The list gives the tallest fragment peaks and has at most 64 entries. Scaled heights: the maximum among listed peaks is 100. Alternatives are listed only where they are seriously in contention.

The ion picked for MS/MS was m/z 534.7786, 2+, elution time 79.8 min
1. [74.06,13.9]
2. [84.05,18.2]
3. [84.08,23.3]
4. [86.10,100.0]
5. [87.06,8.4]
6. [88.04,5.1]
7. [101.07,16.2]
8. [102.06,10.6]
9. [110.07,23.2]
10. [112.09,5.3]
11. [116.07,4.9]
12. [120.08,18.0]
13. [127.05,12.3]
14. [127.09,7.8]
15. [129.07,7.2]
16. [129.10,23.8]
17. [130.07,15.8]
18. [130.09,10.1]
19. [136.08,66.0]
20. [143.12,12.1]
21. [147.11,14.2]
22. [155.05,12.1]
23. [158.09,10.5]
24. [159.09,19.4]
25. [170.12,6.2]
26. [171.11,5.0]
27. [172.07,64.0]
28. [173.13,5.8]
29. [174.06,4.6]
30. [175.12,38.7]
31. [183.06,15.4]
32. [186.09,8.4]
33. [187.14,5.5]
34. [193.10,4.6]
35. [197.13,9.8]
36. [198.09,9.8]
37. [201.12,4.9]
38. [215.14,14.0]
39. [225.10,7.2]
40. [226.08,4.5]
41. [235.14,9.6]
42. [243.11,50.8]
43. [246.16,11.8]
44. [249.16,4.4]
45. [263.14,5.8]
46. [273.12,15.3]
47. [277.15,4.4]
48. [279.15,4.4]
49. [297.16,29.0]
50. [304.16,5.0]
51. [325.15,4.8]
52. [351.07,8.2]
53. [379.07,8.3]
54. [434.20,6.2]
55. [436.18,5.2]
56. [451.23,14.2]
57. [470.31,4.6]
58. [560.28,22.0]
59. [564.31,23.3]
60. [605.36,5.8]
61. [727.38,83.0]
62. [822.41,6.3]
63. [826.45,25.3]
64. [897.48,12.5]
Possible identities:
- GNAVYLFER - 0.99
Chemical formula: C49H73N13O14 | Intensity explained: 62% | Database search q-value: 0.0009 | Source protein: Methylcrotonoyl-CoA carboxylase subunit alpha, mitochondrial (MCCC1, Q96RQ3) | Position in protein: 266-274 | Precursor neutral mass: 1067.543 Da | Order taken from the database: G1-N2
Ions assigned: 84.05 imm(E-H2O) | 86.10 imm(L/I) | 87.06 imm(N) | 102.06 imm(E) | 112.09 imm(R-NH3) | 120.08 imm(F) | 136.08 imm(Y) | 143.12 internal-AV-CO | 155.05 b2-NH3 | 158.09 y1-NH3 | 171.11 internal-AV | 172.07 b2 | 175.12 y1 | 186.09 internal-NA | 225.10 b3-H2O | 226.08 b3-NH3 | 235.14 internal-VY-CO | 243.11 b3 | 249.16 internal-YL-CO | 263.14 internal-VY | 277.15 internal-YL | 304.16 y2 | 325.15 b4-NH3 | 434.20 y3-NH3 | 451.23 y3 | 564.31 y4 | 727.38 y5 | 826.45 y6 | 897.48 y7

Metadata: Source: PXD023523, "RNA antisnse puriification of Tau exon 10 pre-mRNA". Source species: Homo sapiens. The sample: strain: SH-SY5Y; material: cells; genotype: stably expressing Tau minigene; treatment: Tau minigene pre-mRNA probe pull-down; extract: RNA antisense purification after UV crosslinking. The protein sample was treated with trypsin for digestion. Setup: Q Exactive HF, HCD.